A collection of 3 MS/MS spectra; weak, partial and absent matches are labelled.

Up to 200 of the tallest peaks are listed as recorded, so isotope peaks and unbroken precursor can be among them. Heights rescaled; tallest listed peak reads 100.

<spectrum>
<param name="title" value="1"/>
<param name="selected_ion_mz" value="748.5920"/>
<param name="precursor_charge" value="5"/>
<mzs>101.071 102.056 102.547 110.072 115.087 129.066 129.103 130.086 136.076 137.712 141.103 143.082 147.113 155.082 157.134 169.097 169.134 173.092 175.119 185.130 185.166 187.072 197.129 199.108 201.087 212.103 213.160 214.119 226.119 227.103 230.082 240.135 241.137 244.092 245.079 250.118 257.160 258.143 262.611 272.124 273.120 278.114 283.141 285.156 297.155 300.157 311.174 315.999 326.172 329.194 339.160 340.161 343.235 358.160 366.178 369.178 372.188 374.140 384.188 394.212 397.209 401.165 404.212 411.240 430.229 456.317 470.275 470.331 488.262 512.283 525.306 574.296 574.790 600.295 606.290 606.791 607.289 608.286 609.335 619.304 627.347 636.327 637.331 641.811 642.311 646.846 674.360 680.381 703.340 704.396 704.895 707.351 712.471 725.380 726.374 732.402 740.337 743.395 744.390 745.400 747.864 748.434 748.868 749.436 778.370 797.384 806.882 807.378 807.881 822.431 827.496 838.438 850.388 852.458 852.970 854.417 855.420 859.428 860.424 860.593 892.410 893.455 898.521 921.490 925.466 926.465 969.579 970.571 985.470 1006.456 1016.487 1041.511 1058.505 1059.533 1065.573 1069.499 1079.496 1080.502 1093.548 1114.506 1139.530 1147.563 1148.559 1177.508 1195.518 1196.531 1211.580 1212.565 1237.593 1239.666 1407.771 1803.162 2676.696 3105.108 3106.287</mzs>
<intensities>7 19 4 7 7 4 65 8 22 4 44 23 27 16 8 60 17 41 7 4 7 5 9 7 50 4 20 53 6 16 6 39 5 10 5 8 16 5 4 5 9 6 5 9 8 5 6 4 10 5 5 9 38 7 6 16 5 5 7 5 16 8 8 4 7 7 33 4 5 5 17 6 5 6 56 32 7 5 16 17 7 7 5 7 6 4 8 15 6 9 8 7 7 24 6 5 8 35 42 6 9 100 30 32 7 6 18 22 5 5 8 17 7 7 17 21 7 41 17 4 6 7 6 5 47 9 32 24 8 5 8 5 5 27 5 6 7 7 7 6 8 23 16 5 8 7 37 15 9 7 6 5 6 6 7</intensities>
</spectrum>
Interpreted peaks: 101.071 [imm. Q], 102.056 [imm. E], 129.103 [y1-H2O], 130.086 [y1-NH3], 147.113 [y1], 173.092 [a2], 201.087 [b2], 226.119 [internal-PGA], 240.135 [internal-APA], 241.137 [internal-APA 13C], 272.124 [b3], 283.141 [internal-PAN], 297.155 [internal-PGAA], 300.157 [internal-VEA], 326.172 [internal-PVE], 340.161 [internal-PANG], 343.235 [y3], 358.160 [internal-EEV], 369.178 [internal-EAPA], 372.188 [internal-DQK], 397.209 [internal-PVEA], 401.165 [b4], 456.317 [y4], 704.396 [y14++], 704.895 [y14++ 13C], 712.471 [y6], 725.380 [b7], 827.496 [y7], 852.458 [y18++], 854.417 [b8], 855.420 [b8 13C], 898.521 [y8], 925.466 [b9], 926.465 [b9 13C], 969.579 [y9], 1065.573 [y22-NH3++], 1093.548 [b11], 1407.771 [y14]
Best match: AEAEKPVEAPAPAAEEEVKSPGAAPANGVAADQKLPVK via the M+2 peak
ID confidence: 70%
Alternatives: AEAEKPVEAPAPAAEEEVKSPGAAPAN(deam)GVAADQKLPVK via the M+1 peak (prob. 20%)
Deamidation and a 13C precursor both add about 1 Da.

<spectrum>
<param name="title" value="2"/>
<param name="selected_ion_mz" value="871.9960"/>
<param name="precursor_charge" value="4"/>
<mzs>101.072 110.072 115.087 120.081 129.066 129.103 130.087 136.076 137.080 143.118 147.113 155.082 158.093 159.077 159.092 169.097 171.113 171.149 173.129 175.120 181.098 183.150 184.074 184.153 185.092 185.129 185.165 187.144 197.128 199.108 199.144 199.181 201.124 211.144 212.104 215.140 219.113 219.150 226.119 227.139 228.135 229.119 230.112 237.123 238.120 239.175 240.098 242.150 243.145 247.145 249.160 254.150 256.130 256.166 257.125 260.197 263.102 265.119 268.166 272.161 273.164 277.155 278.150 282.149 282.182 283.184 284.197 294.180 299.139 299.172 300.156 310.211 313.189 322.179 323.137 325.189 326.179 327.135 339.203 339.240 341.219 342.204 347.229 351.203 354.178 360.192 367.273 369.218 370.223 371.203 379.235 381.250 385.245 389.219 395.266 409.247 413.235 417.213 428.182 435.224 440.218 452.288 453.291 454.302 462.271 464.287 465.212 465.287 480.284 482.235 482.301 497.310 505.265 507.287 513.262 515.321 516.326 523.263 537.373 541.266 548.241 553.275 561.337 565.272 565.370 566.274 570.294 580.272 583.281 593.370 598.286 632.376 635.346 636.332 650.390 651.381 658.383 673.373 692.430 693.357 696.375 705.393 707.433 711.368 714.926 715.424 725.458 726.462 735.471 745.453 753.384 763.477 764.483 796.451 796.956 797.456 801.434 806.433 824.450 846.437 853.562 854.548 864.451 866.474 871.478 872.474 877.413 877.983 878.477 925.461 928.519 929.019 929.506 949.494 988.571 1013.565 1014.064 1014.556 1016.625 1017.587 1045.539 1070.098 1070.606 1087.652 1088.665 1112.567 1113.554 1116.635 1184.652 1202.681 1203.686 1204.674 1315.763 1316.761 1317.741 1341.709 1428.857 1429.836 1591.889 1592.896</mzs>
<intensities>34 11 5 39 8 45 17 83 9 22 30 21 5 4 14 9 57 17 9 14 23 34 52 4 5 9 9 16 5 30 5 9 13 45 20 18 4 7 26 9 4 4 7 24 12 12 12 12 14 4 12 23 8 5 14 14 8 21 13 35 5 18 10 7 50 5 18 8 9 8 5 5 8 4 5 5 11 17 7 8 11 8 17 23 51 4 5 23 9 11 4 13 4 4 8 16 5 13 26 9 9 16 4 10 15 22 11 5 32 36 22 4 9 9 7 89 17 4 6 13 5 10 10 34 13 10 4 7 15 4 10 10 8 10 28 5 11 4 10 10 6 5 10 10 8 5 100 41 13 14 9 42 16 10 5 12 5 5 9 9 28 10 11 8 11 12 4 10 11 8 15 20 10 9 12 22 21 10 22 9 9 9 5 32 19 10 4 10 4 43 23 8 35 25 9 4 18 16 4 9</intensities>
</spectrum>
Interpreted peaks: 101.072 [imm. Q], 129.066 [internal-GA], 129.103 [y1-H2O], 130.087 [y1-NH3], 136.076 [imm. Y], 137.080 [imm. Y 13C], 143.118 [a2], 147.113 [y1], 155.082 [internal-PG], 159.077 [internal-AS], 169.097 [internal-AP], 171.113 [b2], 181.098 [internal-PT-H2O], 183.150 [internal-LP-CO], 184.153 [internal-LP-CO 13C], 185.129 [internal-LA], 187.144 [internal-TL-CO], 197.128 [internal-TL-H2O], 199.108 [internal-PT], 201.124 [y4-NH3++], 211.144 [internal-LP], 212.104 [internal-QT-H2O], 215.140 [internal-TL], 226.119 [internal-APG], 229.119 [internal-LD], 230.112 [internal-QT], 237.123 [internal-TY-CO], 238.120 [internal-PAS-H2O], 249.160 [y5-H2O++], 254.150 [internal-TLG-H2O], 256.130 [internal-PAS], 257.125 [internal-QQ], 260.197 [y2], 265.119 [internal-TY], 268.166 [internal-GLP], 272.161 [internal-TLG], 273.164 [internal-TLG 13C], 277.155 [internal-YL], 282.182 [internal-PLA], 283.184 [internal-PLA 13C], 284.197 [b3], 299.139 [internal-YY-CO], 300.156 [internal-LDA], 327.135 [internal-YY], 339.203 [internal-LAPG], 339.240 [internal-KPL], 342.204 [internal-LLD], 347.229 [y3], 354.178 [internal-PGAQ], 379.235 [internal-PLAP], 381.250 [b4], 385.245 [internal-TLGI], 389.219 [internal-YKP], 409.247 [internal-LPTP], 428.182 [internal-TYY], 435.224 [internal-GITY], 440.218 [internal-YYL], 454.302 [a5], 464.287 [b5-H2O], 465.287 [b5-H2O 13C], 480.284 [internal-PTPLA], 482.235 [internal-PGAQQ], 482.301 [b5], 497.310 [y5-H2O], 505.265 [internal-YLLD], 515.321 [y5], 516.326 [y5 13C], 541.266 [internal-ITYY], 561.337 [b6-H2O], 583.281 [internal-PGAQQT], 658.383 [y12++], 692.430 [b7], 707.433 [y7-H2O], 714.926 [y13++], 715.424 [y13++ 13C], 725.458 [y7], 726.462 [y7 13C], 745.453 [b8-H2O], 763.477 [b8], 764.483 [b8 13C], 796.451 [y14++], 796.956 [y14++ 13C], 853.562 [y8], 877.983 [y15++], 878.477 [y15++ 13C], 928.519 [y16++], 929.019 [y16++ 13C], 988.571 [b11], 1013.565 [y18++], 1014.064 [y18++ 13C], 1016.625 [y9], 1070.098 [y19++], 1070.606 [y19++ 13C], 1087.652 [y10], 1088.665 [y10 13C], 1116.635 [b12], 1184.652 [y21++], 1202.681 [y11], 1203.686 [y11 13C], 1315.763 [y12], 1316.761 [y12 13C], 1428.857 [y13], 1591.889 [y14], 1592.896 [y14 13C]
Best match: IGLPTPLAPGAQQTLGITYYLLDAYKPLPASIK via the M+1 peak
ID confidence: 98%
Alternatives: none in contention

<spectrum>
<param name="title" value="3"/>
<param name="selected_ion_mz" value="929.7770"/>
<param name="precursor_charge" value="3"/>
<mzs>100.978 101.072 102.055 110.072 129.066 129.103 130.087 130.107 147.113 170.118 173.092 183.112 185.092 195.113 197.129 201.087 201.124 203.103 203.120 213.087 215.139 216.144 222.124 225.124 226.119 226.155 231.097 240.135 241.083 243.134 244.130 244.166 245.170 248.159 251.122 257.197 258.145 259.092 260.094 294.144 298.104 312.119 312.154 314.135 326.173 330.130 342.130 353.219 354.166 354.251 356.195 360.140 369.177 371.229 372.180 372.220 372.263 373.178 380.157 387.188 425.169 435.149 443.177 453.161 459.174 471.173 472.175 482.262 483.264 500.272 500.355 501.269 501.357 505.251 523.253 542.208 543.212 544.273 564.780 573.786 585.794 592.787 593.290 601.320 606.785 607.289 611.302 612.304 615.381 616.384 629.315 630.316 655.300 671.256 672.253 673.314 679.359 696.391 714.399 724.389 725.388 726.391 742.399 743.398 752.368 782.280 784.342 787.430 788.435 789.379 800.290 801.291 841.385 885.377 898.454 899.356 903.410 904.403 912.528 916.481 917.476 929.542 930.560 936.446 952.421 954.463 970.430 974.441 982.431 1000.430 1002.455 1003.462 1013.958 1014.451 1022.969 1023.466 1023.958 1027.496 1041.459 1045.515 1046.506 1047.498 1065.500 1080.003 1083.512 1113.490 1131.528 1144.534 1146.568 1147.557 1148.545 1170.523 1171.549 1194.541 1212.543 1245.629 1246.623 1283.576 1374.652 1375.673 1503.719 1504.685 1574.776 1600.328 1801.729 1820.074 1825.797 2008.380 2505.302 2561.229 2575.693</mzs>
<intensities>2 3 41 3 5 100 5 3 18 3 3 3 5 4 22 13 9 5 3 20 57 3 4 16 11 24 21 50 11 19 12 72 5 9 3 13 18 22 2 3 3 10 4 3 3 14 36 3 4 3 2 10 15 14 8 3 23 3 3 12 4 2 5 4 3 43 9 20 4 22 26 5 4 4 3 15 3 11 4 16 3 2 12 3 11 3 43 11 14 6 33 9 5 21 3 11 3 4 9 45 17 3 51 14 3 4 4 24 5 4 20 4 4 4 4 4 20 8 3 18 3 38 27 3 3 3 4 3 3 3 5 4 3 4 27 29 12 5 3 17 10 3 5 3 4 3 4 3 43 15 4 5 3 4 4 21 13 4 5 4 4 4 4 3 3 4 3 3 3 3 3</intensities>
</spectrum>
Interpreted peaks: 102.055 [a1], 129.103 [y1-H2O], 130.087 [y1-NH3], 130.107 [y1-H2O 13C], 147.113 [y1], 173.092 [internal-EA-CO], 183.112 [internal-VT-H2O], 185.092 [internal-PD-CO], 201.087 [internal-EA], 201.124 [internal-VT], 203.103 [internal-TE-CO], 213.087 [internal-PD], 215.139 [a2], 216.144 [a2 13C], 225.124 [b2-H2O], 226.155 [y2-H2O], 231.097 [internal-TE], 240.135 [internal-EK-H2O], 241.083 [internal-EE-H2O], 243.134 [b2], 244.130 [internal-DK], 244.166 [y2], 245.170 [y2 13C], 257.197 [internal-KK], 258.145 [internal-EK], 259.092 [internal-EE], 260.094 [internal-EE 13C], 312.119 [internal-EEA-H2O], 326.173 [internal-IPD], 330.130 [internal-EEA], 342.130 [internal-PDE], 353.219 [internal-IEK-H2O], 354.166 [b3-H2O], 354.251 [y3-H2O], 360.140 [internal-TEE], 369.177 [internal-EKE-H2O], 371.229 [internal-IEK], 372.180 [b3], 372.263 [y3], 387.188 [internal-EKE], 459.174 [internal-EEAE], 471.173 [internal-PDEE], 472.175 [internal-PDEE 13C], 482.262 [b4-H2O], 483.264 [b4-H2O 13C], 500.272 [b4], 500.355 [y4], 501.357 [y4 13C], 542.208 [internal-PDEEA], 543.212 [internal-PDEEA 13C], 564.780 [y10-H2O++], 573.786 [y10++], 601.320 [a5], 606.785 [b10++], 607.289 [b10++ 13C], 611.302 [b5-H2O], 612.304 [b5-H2O 13C], 615.381 [y5], 616.384 [y5 13C], 629.315 [b5], 630.316 [b5 13C], 671.256 [internal-PDEEAE], 672.253 [internal-PDEEAE 13C], 714.399 [a6], 724.389 [b6-H2O], 725.388 [b6-H2O 13C], 726.391 [b6-H2O 13C2], 742.399 [b6], 743.398 [b6 13C], 752.368 [y13++], 787.430 [y7], 788.435 [y7 13C], 898.454 [y8-H2O], 916.481 [y8], 974.441 [y17++], 1013.958 [y18-H2O++], 1014.451 [y18-H2O++ 13C], 1022.969 [y18++], 1023.466 [y18++ 13C], 1027.496 [y9-H2O], 1045.515 [y9], 1065.500 [b9-H2O], 1083.512 [b9], 1146.568 [y10], 1194.541 [b10-H2O], 1245.629 [y11], 1246.623 [y11 13C], 1503.719 [y13], 1574.776 [y14]
Best match: EIEKEIPDEEAEEVTEEGDDKKPK via the M+1 peak
ID confidence: 99%
Alternatives: none in contention

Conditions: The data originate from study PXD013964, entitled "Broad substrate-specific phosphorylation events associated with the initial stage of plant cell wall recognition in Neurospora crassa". Organism of origin: Neurospora crassa. Conditions of this sample: strain: FGSC 2489; genotype: wild type; medium: Vogel's salts, pre-grown on 2% sucrose; treatment: D-galacturonic acid + L-rhamnose; dose: 1 mM each; time: 2 minute. Protease used: trypsin. For these measurements the instrument was Q Exactive.